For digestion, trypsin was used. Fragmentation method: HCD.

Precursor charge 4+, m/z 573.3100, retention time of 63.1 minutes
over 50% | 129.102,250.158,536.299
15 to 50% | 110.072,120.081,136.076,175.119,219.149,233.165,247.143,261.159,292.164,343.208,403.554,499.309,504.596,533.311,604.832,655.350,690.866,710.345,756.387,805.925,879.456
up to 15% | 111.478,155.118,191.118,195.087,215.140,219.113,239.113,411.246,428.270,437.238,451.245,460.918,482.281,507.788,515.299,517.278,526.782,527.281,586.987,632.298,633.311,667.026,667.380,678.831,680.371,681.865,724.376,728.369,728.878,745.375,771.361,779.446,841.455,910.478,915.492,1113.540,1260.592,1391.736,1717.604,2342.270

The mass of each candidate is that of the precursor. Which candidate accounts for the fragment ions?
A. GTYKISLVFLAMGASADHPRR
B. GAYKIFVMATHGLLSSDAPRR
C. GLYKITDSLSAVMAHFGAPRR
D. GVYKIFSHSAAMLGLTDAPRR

B, peptide GAYKIFVMATHGLLSSDAPRR.

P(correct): 0.99
Interpreted peaks:
y1	175.12
y3	428.27
y4	499.31
y4 2+	250.16
y8 2+	451.25
y9 2+	507.79
y10 2+	536.30
y11 2+	604.83
y11 3+	403.55
y12 2+	655.35
y12 3+	437.24
y13 2+	690.87
y13 3+	460.92
y14 2+	756.39
y14 3+	504.60
y15 2+	805.93
y16 2+	879.46
y18 3+	667.03
b5	533.31
b6	680.37
b7	779.45
b8	910.48
y3-NH3	411.25
y4-NH3	482.28
y7-NH3	771.36
y13-H2O 2+	681.87
b5-H2O	515.30
HG internal	195.09
FV-CO internal	219.15
IF-CO internal	233.17
TH internal	239.11
FV internal	247.14
IF internal	261.16
YK internal	292.16
imm H	110.07
imm F	120.08
imm Y	136.08